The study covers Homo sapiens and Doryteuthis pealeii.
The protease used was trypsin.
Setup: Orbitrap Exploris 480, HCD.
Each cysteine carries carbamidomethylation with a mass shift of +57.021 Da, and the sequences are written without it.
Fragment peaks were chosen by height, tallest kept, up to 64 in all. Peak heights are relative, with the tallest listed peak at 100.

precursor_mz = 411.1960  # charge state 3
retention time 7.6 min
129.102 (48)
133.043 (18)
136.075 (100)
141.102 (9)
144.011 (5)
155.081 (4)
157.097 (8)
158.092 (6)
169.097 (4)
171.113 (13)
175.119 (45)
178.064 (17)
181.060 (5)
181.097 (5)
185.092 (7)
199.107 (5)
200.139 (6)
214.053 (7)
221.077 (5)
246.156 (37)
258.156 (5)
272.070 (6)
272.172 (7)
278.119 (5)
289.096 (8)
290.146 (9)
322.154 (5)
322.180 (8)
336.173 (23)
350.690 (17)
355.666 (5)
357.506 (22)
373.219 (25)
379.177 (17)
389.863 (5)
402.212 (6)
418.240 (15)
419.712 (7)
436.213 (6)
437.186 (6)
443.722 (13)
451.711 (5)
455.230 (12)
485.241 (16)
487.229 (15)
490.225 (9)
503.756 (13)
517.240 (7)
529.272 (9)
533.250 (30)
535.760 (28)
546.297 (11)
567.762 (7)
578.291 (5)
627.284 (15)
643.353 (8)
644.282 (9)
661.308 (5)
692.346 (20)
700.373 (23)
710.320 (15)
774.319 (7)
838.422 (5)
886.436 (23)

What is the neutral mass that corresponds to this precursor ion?
Result 1230.566 Da; calc: (m/z − 1.00728) × 3.

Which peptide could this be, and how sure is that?
PTM(+15.99)GEGPQKDR - 0.99

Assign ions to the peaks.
{"y1+": 175.12, "y8+": 886.44, "y6+": 700.37, "y6++": 350.69, "y9-CH4SO++": 485.24, "y3+": 418.24, "a2+": 171.11, "y8++": 443.72, "y4+": 546.30, "y2+": 290.15, "y4-NH3+": 529.27, "y5++": 322.18, "y5+": 643.35, "y10++": 567.76, "y9++": 517.24, "y1-NH3+": 158.09, "b2+": 199.11, "b2-H2O+": 181.10, "precursor-CH4SO+++": 389.86}

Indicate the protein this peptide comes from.
Sec1-like protein (O62547, Doryteuthis pealeii), residues 214 to 224.